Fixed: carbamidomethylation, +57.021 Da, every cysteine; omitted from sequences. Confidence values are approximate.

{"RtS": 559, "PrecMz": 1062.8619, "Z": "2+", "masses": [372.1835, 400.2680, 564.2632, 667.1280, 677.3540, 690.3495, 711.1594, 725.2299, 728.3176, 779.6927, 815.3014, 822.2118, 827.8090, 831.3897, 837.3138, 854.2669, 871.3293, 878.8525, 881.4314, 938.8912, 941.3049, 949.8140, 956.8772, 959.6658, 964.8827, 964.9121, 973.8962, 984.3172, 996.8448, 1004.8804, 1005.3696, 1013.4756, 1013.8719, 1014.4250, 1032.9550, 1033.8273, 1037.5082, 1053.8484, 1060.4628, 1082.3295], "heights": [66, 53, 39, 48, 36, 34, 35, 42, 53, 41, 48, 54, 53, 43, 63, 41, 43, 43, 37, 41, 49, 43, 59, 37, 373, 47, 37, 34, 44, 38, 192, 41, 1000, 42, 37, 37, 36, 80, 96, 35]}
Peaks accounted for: 400.2680 y3 +PKR; 1060.4628 y9; 372.1835 b3 +KQD; 949.8140 y16-H3PO4²⁺; 1082.3295 b9-H3PO4; 1013.8719 p-H3PO4²⁺; 1053.8484 p-H2O²⁺
Best match: KQDS(+79.97)S(+79.97)DEDDDDDEAPKR
Conf.: 0.90
Modified residues: phosphorylation on S4 and phosphorylation on S5 | Elemental formula: C75H119N23O45P2 | Calculated mass: 2123.7206 Da | Intensity explained: 42% | Bonds covered: 3 of 16 | Measured neutral mass: 2123.709 Da

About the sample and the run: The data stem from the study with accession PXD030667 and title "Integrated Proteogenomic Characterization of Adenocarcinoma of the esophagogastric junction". Source organism: Homo sapiens. Enzyme: trypsin. MS used: autoflex.